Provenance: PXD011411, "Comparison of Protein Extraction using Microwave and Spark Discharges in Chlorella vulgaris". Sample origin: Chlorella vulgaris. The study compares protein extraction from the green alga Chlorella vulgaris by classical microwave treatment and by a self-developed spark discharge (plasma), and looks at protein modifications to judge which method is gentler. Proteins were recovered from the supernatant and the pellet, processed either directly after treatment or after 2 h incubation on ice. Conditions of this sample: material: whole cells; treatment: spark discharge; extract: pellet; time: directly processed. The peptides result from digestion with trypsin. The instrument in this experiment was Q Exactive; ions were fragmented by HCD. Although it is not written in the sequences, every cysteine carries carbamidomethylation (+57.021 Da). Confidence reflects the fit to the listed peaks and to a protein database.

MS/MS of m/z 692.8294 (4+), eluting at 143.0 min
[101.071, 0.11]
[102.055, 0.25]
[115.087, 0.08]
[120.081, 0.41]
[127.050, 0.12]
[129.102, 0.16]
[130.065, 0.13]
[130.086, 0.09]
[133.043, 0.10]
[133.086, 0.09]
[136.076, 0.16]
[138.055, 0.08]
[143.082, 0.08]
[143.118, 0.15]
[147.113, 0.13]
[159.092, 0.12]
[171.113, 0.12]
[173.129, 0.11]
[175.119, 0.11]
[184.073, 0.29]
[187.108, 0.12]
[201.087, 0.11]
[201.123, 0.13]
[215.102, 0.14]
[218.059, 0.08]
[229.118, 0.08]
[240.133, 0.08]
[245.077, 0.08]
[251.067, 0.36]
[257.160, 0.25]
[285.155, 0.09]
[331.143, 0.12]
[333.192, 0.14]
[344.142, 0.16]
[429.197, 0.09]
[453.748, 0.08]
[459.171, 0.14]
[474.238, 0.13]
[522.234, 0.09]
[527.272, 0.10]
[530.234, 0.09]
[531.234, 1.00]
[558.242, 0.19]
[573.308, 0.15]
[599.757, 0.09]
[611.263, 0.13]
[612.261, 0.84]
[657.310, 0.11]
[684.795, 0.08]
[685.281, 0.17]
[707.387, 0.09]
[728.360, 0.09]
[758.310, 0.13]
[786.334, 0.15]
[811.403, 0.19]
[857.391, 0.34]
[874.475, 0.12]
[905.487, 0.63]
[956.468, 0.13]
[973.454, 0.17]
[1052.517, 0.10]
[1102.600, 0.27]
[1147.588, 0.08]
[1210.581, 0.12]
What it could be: {"VDVDEVEAVAAECGISAM(ox)PTFQVWK at M+1": "99%"}
Modified residues: oxidation on M18
Explained intensity: 38%
Cleavages seen: 12 of 24
From protein: Thioredoxin (D9Q98_007762, A0A9D4THJ6)
Protein positions: 59-83
Organism: Chlorella vulgaris
Neutral mass: 2767.288 Da (M+1 peak)
Matched peaks: 101.071 = immonium Q | 102.055 = immonium E | 120.081 = immonium F | 129.102 = y1-H2O | 130.086 = y1-NH3 | 133.043 = immonium C(cam) | 147.113 = y1 | 159.092 = immonium W | 187.108 = a2 | 215.102 = b2 | 331.143 = internal CGI | 333.192 = y2 | 344.142 = internal VDE | 429.197 = b4 | 459.171 = internal DVDE | 474.238 = internal PTFQ | 558.242 = b5 | 657.310 = b6 | 707.387 = y5 | 857.391 = b8 | 905.487 = y7 | 956.468 = b9 | 1052.517 = y8 | 1210.581 = y10